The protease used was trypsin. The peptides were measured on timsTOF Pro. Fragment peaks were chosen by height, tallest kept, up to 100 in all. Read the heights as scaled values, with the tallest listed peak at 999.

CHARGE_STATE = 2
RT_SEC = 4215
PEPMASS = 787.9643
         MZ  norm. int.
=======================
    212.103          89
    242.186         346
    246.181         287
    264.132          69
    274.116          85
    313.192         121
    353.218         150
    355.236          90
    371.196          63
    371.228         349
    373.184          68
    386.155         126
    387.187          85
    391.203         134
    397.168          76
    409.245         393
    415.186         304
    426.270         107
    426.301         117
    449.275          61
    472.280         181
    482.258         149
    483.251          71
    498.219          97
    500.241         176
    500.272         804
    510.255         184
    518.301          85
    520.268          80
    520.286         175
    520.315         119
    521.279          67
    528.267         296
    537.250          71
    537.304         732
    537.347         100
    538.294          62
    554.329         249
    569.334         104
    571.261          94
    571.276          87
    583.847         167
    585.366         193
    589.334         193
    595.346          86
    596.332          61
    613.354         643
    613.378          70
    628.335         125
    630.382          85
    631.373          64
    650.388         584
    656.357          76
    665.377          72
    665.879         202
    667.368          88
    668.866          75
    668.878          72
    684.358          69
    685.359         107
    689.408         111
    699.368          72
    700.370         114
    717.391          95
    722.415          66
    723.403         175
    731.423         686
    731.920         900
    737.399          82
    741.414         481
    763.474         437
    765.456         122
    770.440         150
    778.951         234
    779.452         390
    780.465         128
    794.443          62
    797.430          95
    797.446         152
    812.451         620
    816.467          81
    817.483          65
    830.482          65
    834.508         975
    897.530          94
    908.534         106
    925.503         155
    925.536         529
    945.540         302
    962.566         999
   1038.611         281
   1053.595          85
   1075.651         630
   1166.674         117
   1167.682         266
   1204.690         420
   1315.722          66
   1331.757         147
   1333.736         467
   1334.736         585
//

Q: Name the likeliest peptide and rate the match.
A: {"LKEELQALIQYVK": "99%"}

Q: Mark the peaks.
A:
b2	242.186
y2	246.181
b3-H2O	353.218
internal-LIQ	355.236
internal-ELQ	371.196
b3	371.228
internal-KEE	387.187
y3	409.245
internal-LQAL	426.270
a4	472.280
b4-H2O	482.258
b4	500.272
internal-LIQY	518.301
y4	537.304
b10++	583.847
b5-H2O	595.346
b5-NH3	596.332
b5	613.354
y5	650.388
b11++	665.377
y11++	667.368
y12-H2O++	722.415
b6-H2O	723.403
y12++	731.423
y12++ 13C	731.920
b6	741.414
y6	763.474
p-H2O++	778.951
p-NH3++	779.452
b7-H2O	794.443
b7	812.451
y7-NH3	817.483
y7	834.508
b8	925.536
y8-NH3	945.540
y8	962.566
b9	1038.611
y9	1075.651
b10	1166.674
y10	1204.690
y11-H2O	1315.722
y11	1333.736
y11 13C	1334.736

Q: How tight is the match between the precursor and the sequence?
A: The calculated value is m/z 787.9612, and the resulting error is +3.9 ppm.

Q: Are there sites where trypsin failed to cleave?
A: No cut occurred after K2, so the count is 1.

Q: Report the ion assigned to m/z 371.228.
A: The annotation at m/z 371.228 is b3, which stands for the first 3 residues (LKE), charge 1+.

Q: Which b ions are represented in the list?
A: b2, b3, b4, b5, b6, b7, b8, b9, b10 and b11.